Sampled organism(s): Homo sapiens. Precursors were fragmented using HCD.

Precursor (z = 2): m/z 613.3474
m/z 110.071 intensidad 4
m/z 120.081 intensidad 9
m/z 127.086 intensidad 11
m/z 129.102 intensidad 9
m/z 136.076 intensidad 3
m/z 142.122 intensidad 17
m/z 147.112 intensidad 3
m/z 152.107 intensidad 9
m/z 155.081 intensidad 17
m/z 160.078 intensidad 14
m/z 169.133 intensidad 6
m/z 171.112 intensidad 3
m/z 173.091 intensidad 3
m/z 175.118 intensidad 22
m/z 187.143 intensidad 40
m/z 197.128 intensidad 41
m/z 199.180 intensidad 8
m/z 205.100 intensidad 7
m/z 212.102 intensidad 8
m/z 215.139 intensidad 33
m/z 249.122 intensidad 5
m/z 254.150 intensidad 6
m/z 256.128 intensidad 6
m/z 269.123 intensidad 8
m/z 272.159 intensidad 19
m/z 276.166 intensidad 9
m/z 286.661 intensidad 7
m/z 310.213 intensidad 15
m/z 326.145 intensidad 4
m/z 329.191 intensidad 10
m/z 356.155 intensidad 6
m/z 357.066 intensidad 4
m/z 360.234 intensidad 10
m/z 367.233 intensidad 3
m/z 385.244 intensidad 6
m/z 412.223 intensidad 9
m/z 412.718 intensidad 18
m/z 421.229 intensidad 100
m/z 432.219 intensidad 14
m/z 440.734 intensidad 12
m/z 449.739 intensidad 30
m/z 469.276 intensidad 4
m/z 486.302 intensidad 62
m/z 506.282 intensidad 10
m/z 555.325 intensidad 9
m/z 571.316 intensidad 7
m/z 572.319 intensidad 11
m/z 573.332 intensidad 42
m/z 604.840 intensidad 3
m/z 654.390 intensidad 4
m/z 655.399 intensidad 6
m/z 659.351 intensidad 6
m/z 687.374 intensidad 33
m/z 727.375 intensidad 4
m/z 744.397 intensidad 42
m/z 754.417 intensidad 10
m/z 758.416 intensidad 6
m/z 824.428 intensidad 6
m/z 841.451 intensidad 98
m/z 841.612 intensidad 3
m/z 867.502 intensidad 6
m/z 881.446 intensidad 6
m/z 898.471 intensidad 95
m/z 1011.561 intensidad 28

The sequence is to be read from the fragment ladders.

A precursor at m/z 613.3474 with charge 2+ means a neutral mass of 1224.680 Da.

Here is the y series, read from the C-terminus and starting from water plus a proton (19.018):
y1 175.118: +156.100 = R
y2 276.166: +101.048 = T
y4 486.302: +210.136 = a gap that could be L/I + P
y5 573.332: +87.030 = S
y6 687.374: +114.042 = N
y7 744.397: +57.023 = G
y8 841.451: +97.054 = P
y9 898.471: +57.020 = G
y10 1011.561: +113.090 = L/I
Last y ion to MH+: 214.13 = a gap that could be L/I + T

From a start of one proton (1.007), the b ions read from the N-terminal end:
b2 215.139: +214.132 = a gap that could be L/I + T
b4 385.244: +170.105 = a gap that could be A + V, or G + L/I

These singly charged ions give only part of the sequence: {214.132}LGPGNS{210.136}TR. Each L may be isoleucine.

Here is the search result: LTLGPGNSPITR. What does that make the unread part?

LT accounts for the 214.132 gap (calc. 214.132).
PI accounts for the 210.136 gap (calc. 210.137).
The whole peptide comes to 1224.683 Da, against 1224.680 measured.

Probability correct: 99%
Identified fragments: [(127.09, "GP-CO internal"), (155.08, "GP internal"), (171.11, "LG internal"), (175.12, "y1+"), (187.14, "a2+"), (197.13, "b2-H2O+"), (212.10, "GPG internal"), (215.14, "b2+"), (254.15, "TLG-H2O internal"), (269.12, "PGN internal"), (272.16, "TLG internal"), (276.17, "y2+"), (310.21, "b3-H2O+"), (326.15, "GPGN internal"), (356.16, "PGNS internal"), (367.23, "b4-H2O+"), (385.24, "b4+"), (412.22, "y8-H2O++"), (412.72, "y8-NH3++"), (421.23, "y8++"), (440.73, "y9-H2O++"), (449.74, "y9++"), (469.28, "y4-NH3+"), (486.30, "y4+"), (506.28, "y10++"), (555.33, "y5-H2O+"), (573.33, "y5+"), (604.84, "precursor-NH3++"), (687.37, "y6+"), (727.38, "y7-NH3+"), (744.40, "y7+"), (824.43, "y8-NH3+"), (841.45, "y8+"), (881.45, "y9-NH3+"), (898.47, "y9+"), (1011.56, "y10+")]